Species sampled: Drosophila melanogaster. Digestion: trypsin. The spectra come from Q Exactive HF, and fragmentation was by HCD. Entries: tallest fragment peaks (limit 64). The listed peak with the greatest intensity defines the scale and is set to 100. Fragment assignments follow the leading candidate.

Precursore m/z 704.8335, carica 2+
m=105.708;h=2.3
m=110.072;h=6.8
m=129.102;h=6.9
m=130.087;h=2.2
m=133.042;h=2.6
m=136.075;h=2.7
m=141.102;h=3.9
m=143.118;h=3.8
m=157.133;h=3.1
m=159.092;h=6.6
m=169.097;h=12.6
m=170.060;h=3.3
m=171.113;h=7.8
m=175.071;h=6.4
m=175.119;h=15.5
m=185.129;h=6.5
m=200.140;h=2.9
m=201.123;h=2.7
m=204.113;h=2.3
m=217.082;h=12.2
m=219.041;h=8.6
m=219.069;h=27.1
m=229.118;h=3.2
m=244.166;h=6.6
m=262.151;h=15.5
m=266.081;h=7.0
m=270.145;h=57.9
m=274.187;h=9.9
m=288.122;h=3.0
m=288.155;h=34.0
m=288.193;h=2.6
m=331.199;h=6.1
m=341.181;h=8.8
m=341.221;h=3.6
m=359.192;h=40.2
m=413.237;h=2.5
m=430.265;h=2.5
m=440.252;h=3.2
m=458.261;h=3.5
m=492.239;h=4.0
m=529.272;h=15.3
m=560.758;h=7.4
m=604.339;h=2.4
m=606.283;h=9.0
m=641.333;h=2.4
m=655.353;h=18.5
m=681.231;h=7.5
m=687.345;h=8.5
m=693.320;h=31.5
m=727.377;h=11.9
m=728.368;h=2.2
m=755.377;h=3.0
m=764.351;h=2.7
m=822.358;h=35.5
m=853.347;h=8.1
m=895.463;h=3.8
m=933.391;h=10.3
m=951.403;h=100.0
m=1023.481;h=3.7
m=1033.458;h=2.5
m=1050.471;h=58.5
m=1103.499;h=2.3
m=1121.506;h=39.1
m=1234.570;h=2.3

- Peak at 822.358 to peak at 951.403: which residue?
  The two peaks differ by 129.045; this matches glutamate (E), residue mass 129.043.

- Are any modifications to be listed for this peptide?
  Modifications to report: none.

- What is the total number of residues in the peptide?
  Residues: 13.

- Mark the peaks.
  143.118 internal-AV-CO; 157.133 internal-LA-CO; 171.113 internal-AV; 175.071 b2+; 175.119 y1+; 185.129 internal-LA; 201.123 internal-SL; 217.082 internal-ES; 229.118 internal-VE; 262.151 y2+; 270.145 b3-H2O+; 288.155 b3+; 331.199 a4+; 341.181 b4-H2O+; 359.192 b4+; 413.237 internal-LAVE; 430.265 a5+; 440.252 b5-H2O+; 458.261 b5+; 492.239 y4+; 606.283 y5+; 693.320 y6+; 822.358 y7+; 933.391 y8-H2O+; 951.403 y8+; 1050.471 y9+; 1103.499 y10-H2O+; 1121.506 y10+

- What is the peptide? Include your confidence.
  SSLAVEESNTESR (99%)
Further peaks fit a co-eluting peptide: RSGLDPTPASC[Carbamidomethyl]C[Carbamidomethyl]S, 2+, precursor 704.30. Ions: 266.081 y2+; 529.272 b5+; 681.231 y6+; 727.377 b7+; 895.463 b9+